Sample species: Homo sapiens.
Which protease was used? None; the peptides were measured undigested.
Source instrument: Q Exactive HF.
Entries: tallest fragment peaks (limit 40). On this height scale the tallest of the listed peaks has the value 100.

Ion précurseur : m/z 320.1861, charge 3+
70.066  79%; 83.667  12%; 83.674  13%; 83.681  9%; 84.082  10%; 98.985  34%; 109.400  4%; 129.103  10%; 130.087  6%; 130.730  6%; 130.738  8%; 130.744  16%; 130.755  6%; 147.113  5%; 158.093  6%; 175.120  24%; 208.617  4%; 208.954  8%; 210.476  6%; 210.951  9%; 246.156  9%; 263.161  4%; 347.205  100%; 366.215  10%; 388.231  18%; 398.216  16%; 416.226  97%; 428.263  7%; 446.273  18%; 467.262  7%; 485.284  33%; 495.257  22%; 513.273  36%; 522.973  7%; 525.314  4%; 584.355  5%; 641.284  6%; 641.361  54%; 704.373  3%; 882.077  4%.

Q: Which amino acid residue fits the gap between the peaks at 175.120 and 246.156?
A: Peak-to-peak difference 71.036; matches alanine (A), residue mass 71.037.

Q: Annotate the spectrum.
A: imm(P) = 70.07 | y1-17 = 158.09 | y1 = 175.12 | b4^2 = 208.62 | y2 = 246.16 | y5-18^2 = 263.16 | y3 = 347.21 | a4 = 388.23 | b4-18 = 398.22 | b4 = 416.23 | y4-18 = 428.26 | y4 = 446.27 | y5-18 = 525.31

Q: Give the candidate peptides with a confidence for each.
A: ARTSPVTAR, secure, 99%

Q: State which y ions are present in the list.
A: y1, y2, y3 and y4.

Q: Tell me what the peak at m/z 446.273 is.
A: The ion y4 accounts for m/z 446.273: the last 4 residues (VTAR), charge 1+.

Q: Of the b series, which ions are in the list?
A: b4.

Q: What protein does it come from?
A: DNA replication licensing factor MCM3 (MCM3, P25205), residues 608 to 616.